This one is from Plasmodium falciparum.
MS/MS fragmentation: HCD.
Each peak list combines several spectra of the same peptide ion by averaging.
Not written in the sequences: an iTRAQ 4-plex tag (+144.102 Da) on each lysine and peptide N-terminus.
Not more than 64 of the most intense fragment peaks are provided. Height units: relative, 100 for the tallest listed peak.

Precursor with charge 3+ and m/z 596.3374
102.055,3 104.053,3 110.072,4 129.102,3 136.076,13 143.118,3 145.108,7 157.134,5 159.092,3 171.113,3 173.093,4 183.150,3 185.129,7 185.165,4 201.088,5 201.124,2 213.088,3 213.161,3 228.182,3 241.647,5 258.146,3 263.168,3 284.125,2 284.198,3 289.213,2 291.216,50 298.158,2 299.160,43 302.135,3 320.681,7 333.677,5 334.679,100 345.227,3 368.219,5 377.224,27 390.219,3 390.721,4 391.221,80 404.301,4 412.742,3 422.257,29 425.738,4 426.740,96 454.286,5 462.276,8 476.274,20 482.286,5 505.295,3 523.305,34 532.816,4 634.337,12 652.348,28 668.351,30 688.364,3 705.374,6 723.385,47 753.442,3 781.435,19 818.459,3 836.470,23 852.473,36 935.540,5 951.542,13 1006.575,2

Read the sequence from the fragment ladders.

The neutral mass calculated from the precursor m/z 596.3374 and charge 3+ is 1785.990 Da.

The y series is read from the C-terminus and starts from water plus a proton (19.018):
y1 291.216: +272.198 = K(+144.10)
y2 422.257: +131.041 = M
y3 523.305: +101.048 = T
y4 652.348: +129.043 = E
y5 723.385: +71.037 = A
y6 836.470: +113.085 = L/I
y7 935.540: +99.070 = V
y8 1006.575: +71.035 = A
Delta mass, final y ion to intact peptide (MH+): 780.42 = an unread stretch

b ions, from the N-terminus, starting at a proton (1.007):
b2 345.227: +344.220 = a gap consistent with L/I + S, or T + V, after taking off the terminal +144.10
b3 482.286: +137.059 = H
b? 668.351: +186.065 = a gap consistent with W, or A + D, or E + G
b? 781.435: +113.084 = L/I
b? 852.473: +71.038 = A
b? 951.542: +99.069 = V

Sequence with mass gaps: (344.220 Da)H(186.065 Da)LAVLAETMK. Mass does not tell L from I, so L stands for either.

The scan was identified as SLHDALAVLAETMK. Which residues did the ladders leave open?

Gap 344.220 -> (+144.10)-SL (344.218)
Gap 186.065 -> DA (186.064)
Calculated mass 1785.990 Da; observed 1785.990 Da.

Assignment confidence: near certain, 99%
Peak labels:
102.06,imm. E
104.05,imm. M
110.07,imm. H
143.12,internal-AV-28
145.11,cleaved tag
157.13,internal-AL-28
171.11,internal-AV
173.09,internal-AE-28
185.13,internal-AL
185.17,internal-VL-28
201.09,internal-AE
213.16,internal-VL
241.65,b3^2
284.13,internal-AET-18
284.20,internal-LAV
291.22,y1
299.16,b4^2
302.14,internal-AET
334.68,b5^2
345.23,b2
391.22,b6^2
422.26,y2
426.74,b7^2
454.29,a3
476.27,b8^2
482.29,b3
505.30,y3-18
523.31,y3
532.82,b9^2
634.34,y4-18
652.35,y4
668.35,b5
705.37,y5-18
723.39,y5
753.44,a6
781.44,b6
818.46,y6-18
836.47,y6
852.47,b7
935.54,y7
951.54,b8
1006.58,y8